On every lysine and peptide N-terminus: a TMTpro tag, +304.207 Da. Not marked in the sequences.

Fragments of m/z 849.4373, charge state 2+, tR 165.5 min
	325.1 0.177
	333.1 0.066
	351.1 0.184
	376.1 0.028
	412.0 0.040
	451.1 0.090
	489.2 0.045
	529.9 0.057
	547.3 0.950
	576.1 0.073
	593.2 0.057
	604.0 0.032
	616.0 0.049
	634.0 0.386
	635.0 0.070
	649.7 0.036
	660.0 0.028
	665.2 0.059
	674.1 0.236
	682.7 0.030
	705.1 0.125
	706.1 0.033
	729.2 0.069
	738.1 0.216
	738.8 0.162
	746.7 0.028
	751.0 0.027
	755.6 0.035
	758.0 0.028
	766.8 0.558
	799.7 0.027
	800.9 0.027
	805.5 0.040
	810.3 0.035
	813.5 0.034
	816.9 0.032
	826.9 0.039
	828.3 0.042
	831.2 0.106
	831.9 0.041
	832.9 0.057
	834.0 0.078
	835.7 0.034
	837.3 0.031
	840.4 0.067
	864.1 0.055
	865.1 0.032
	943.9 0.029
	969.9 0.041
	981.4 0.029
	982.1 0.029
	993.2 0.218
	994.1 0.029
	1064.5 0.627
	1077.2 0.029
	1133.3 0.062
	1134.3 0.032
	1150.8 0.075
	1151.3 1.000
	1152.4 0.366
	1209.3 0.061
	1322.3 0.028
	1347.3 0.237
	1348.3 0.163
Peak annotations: {"y3 +QGF": 351.1, "y5 +PV": 547.3, "y6 +S": 634.0, "y7 +A": 705.1, "y11": 1209.3, "y12 +L": 1322.3, "b1 +A": 376.1, "b2 +L": 489.2, "b3 +D": 604.0, "b6 +M[Oxidation]LE": 993.2, "b7 +A": 1064.5, "b8 +S": 1151.3, "b10 +PV": 1347.3, "y6-H2O": 616.0, "y10-NH3": 1077.2, "b8-H2O": 1133.3, "a3": 576.1, "y6 iso1": 635.0, "y7 iso1": 706.1, "b6 iso1": 994.1, "b8-H2O iso1": 1134.3, "b8 iso1": 1152.4, "b10 iso1": 1348.3}
Candidates, best first:
1. ALDM[Oxidation]LEASPVQGF (0.99)
Modified residues: oxidation on M4 | Monoisotopic mass: 1696.8667 Da | Precursor mass error: -3.9 ppm | Neutral mass: 1696.860 Da | Specificity: one end was not made by the enzyme | Order not fixed by the main ion series: M4-E6, P9-V10, Q11-F13

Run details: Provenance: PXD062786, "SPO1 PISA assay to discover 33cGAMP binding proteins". organism=Bacillus phage SPO1. The peptides come from proteins digested with trypsin. Acquisition: CID on Orbitrap Eclipse. Fragments were measured at unit resolution, so match them within 0.5 m/z.